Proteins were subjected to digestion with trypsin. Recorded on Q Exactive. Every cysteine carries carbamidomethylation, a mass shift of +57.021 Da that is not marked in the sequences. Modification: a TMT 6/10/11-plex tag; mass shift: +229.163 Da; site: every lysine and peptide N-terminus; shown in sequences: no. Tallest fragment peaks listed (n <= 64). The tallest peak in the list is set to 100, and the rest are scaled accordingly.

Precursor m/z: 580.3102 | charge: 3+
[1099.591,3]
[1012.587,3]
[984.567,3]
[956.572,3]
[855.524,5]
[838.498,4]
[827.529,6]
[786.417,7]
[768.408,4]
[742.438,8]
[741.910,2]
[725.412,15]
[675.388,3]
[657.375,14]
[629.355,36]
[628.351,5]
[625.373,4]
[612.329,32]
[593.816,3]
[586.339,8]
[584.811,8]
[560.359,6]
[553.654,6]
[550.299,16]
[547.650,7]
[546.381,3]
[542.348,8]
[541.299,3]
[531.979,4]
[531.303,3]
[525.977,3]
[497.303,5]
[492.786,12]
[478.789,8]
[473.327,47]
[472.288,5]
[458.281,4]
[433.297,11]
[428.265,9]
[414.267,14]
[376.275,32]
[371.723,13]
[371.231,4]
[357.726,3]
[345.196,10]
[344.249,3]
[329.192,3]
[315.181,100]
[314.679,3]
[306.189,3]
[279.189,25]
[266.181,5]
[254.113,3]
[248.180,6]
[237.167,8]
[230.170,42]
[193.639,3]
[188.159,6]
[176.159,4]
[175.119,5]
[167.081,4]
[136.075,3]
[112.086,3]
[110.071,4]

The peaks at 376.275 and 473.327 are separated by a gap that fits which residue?
The peaks are 97.052 apart, matching proline (P) with residue mass 97.053.

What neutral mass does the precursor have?
1737.909 Da, where the mass equals 3 times (m/z − 1.00728).

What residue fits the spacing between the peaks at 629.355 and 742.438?
The difference is 113.083, which corresponds to leucine or isoleucine (L/I), residue mass 113.084.

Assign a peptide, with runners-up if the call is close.
#1 RAGDLLEDS(+79.97)PK | 99%

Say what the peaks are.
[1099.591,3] b8+
[1012.587,3] y7-H3PO4+
[984.567,3] b7+
[956.572,3] a7+
[855.524,5] b6+
[838.498,4] b6-NH3+
[827.529,6] a6+
[786.417,7] y5-H3PO4+
[768.408,4] ?
[742.438,8] b5+
[741.910,2] ?
[725.412,15] b5-NH3+
[675.388,3] ?
[657.375,14] y4-H3PO4+
[629.355,36] b4+
[628.351,5] ?
[625.373,4] ?
[612.329,32] b4-NH3+
[593.816,3] ?
[586.339,8] ?
[584.811,8] b9-H3PO4++
[560.359,6] ?
[553.654,6] ?
[550.299,16] b8++
[547.650,7] precursor-H3PO4+++
[546.381,3] ?
[542.348,8] y3-H3PO4+
[541.299,3] b8-H2O++
[531.979,4] ?
[531.303,3] ?
[525.977,3] ?
[497.303,5] b3-NH3+
[492.786,12] b7++
[478.789,8] ?
[473.327,47] y2+
[472.288,5] ?
[458.281,4] ?
[433.297,11] ?
[428.265,9] b6++
[414.267,14] ?
[376.275,32] y1+
[371.723,13] b5++
[371.231,4] ?
[357.726,3] ?
[345.196,10] ?
[344.249,3] ?
[329.192,3] y4-H3PO4++
[315.181,100] b4++
[314.679,3] ?
[306.189,3] ?
[279.189,25] ?
[266.181,5] ?
[254.113,3] ?
[248.180,6] ?
[237.167,8] y2++
[230.170,42] intact tag
[193.639,3] b1++
[188.159,6] ?
[176.159,4] ?
[175.119,5] ?
[167.081,4] ?
[136.075,3] ?
[112.086,3] imm(R-NH3)
[110.071,4] ?

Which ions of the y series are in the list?
y1 and y2.

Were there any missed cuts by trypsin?
1, located after R1.

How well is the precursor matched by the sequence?
The m/z calculates to 580.3095, so the error is +1.1 ppm.